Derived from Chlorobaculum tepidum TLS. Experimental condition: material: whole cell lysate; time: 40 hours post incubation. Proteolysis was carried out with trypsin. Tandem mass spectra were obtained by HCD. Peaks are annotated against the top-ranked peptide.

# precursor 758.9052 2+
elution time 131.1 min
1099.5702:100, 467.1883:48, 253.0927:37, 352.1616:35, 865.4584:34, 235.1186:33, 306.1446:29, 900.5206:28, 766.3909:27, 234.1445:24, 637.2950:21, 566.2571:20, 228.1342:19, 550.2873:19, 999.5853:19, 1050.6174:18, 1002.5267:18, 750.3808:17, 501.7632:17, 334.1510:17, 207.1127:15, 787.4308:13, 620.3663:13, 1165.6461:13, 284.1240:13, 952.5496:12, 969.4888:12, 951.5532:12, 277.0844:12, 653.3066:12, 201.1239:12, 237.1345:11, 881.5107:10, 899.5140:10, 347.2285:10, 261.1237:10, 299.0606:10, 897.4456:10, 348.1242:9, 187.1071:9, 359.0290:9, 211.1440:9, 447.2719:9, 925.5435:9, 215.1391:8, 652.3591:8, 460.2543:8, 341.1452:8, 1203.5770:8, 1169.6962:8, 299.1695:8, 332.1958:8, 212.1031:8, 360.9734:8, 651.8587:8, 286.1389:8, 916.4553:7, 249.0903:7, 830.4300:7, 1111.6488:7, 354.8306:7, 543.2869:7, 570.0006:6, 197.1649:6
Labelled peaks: a2 187.1071, y2 234.1445, internal DVA 286.1389, internal ALF 332.1958, b3-H2O 334.1510, y3 347.2285, b3 352.1616, b4 467.1883, b5 566.2571, y6 620.3663, b6 637.2950, y12++ 651.8587, y12++ 13C 652.3591, b7 750.3808, b8 897.4456, y9 951.5532, y9 13C 952.5496, y10 1050.6174, y11 1165.6461
Top candidate: DVHDVALFATTLSK (secure)
Modifications: none
Elemental formula: C68H109N17O22
Calculated monoisotopic mass: 1515.7933 Da
Precursor error: +1.7 ppm
Share of listed intensity explained: 31%
Bond coverage: 9 of 13
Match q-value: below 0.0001
Source protein: NAD(P)-binding domain-containing protein (CT0483, Q8KF49)
Organism: Chlorobaculum tepidum
Stretches of unproven order: D1-V2, A9-T11, S13-K14